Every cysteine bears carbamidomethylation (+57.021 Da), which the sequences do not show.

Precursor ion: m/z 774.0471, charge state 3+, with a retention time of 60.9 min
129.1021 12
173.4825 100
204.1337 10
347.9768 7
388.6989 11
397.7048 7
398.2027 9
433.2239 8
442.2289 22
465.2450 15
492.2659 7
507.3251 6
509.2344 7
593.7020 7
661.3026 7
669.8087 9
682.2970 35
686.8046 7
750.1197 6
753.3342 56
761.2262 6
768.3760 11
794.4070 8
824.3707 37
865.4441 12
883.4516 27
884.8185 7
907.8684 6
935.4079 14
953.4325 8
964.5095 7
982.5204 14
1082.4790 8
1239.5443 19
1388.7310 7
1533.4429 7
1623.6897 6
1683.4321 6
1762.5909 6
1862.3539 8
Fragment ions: y2 at 204.13, y5 at 465.25, y7 at 682.30, y8 at 753.33, y9 at 824.37, y13 at 1239.54, y14(2+) at 669.81, b9 at 883.45, b9(2+) at 442.23, b10 at 982.52, y1-H2O at 129.10, y10-NH3 at 935.41, b8-H2O at 794.41, b8-H2O(2+) at 397.70, b9-H2O at 865.44, b9-H2O(2+) at 433.22, b10-H2O at 964.51, precursor-NH3(3+) at 768.38, int. PATGA at 398.20
Peptide: EVKEPATGAVVGTEQAAGCGGFGK
Reliability: probable, 90%
Mods: only the fixed ones
Elemental formula: C98H158N28O35S
Calculated monoisotopic mass: 2319.1165 Da
Residues the ladder does not order: E1-A9, G12-Q15, G18-C19, G20-F22, G23-K24

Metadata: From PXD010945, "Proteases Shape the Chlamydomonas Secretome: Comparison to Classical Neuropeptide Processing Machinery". The sample was taken from Chlamydomonas reinhardtii. Recorded for this sample: material: soluble secretome of mating gametes; extract: SDS-PAGE gel slice, tryptic digest. The protease used was trypsin. The measurements used Orbitrap Fusion as the mass spectrometer and HCD for fragmentation.